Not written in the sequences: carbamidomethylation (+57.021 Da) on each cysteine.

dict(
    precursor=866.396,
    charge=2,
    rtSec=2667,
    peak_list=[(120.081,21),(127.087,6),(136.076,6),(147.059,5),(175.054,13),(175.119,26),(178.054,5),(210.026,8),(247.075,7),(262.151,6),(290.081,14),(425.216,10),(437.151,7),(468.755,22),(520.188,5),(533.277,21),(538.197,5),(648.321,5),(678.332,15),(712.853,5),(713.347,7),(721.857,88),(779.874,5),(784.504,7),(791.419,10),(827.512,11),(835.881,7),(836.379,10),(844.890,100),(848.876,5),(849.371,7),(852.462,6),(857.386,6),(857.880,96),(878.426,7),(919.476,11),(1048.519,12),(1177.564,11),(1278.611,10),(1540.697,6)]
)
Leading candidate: (+43.01)-MDFTEEQINRYSR (prob. 0.90)
PTMs: carbamylation on the N-terminus; Molecular formula: C72H110N22O26S; Calculated monoisotopic mass: 1730.7682 Da; Share of listed intensity explained: 70%; Backbone bonds with an ion: 9 of 12; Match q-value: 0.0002; Source protein: Molybdopterin-synthase adenylyltransferase (moeB, A0A0S4KXU1); Species: Candidatus Nitrospira; Observed mass: 1730.777 Da; Order not shown by the fragments: Q7-R10
Peaks accounted for: {"175.119": "y1", "262.151": "y2", "425.216": "y3", "468.755": "y7²⁺", "533.277": "y8²⁺", "648.321": "y10²⁺", "721.857": "y11²⁺", "175.054": "b1", "290.081": "b2", "437.151": "b3", "538.197": "b4", "678.332": "y5-NH3", "791.419": "y6-NH3", "919.476": "y7-NH3", "1048.519": "y8-NH3", "1177.564": "y9-NH3", "1278.611": "y10-NH3", "712.853": "y11-H2O²⁺", "713.347": "y11-NH3²⁺", "1540.697": "y12-NH3", "520.188": "b4-H2O", "147.059": "a1", "857.386": "parent-H2O²⁺", "857.880": "parent-NH3²⁺", "120.081": "imm. F", "136.076": "imm. Y"}

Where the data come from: Material from Candidatus Nitrospira inopinata was analysed. Cells lysed in urea/thiourea, reduced with DTT, alkylated with iodoacetamide, trypsin digested, desalted on C18 ZipTips; nanoLC-MS on Q Exactive HF, Orbitrap MS 350-1550 m/z at 120,000 resolution. The proteins had been digested by trypsin. Mass spectrometer Q Exactive HF, fragmentation HCD.